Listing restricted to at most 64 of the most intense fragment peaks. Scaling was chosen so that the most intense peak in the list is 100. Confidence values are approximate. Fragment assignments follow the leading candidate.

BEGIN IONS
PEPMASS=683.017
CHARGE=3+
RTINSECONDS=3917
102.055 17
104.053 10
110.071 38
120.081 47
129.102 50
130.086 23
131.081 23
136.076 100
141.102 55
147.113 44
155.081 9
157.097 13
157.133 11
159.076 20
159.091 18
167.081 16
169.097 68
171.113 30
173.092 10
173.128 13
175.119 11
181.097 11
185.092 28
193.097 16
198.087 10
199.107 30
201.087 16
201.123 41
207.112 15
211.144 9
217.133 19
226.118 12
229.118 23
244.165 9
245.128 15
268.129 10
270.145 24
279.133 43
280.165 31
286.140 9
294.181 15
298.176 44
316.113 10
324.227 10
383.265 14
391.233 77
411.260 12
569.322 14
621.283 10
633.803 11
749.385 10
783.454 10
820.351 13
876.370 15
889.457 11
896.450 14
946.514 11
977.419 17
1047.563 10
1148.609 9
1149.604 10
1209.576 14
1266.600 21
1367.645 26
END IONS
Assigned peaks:
  120.081 immonium F
  129.102 y1-H2O
  130.086 y1-NH3
  141.102 a2
  147.113 y1
  169.097 b2
  268.129 int(TPS-H2O)
  270.145 b3
  280.165 int(PSL-H2O)
  286.140 int(TPS)
  294.181 y2
  298.176 int(PSL)
  391.233 y3
  411.260 int(PSLI)
  621.283 y5
  633.803 y11(2+)
  749.385 y6
  889.457 y16(2+)
  896.450 y7
  1209.576 y10
  1266.600 y11
  1367.645 y12
Match: APTPSLITGPTDFKDDPFK
Probability: 0.99
Mods: none; Elemental formula: C94H143N21O30; Monoisotopic mass: 2046.0310 Da; Cleavages seen: 11 of 18; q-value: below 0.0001; From protein: Epidermal growth factor receptor pathway substrate clone 15, isoform A (Eps-15, Q9W111); Protein positions: 968-986; Residues whose order the peaks leave open: A1-P2, P4-I7, P10-D12

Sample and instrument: Sample origin: Drosophila melanogaster. The peptides result from digestion with trypsin. Instrument: Q Exactive, HCD.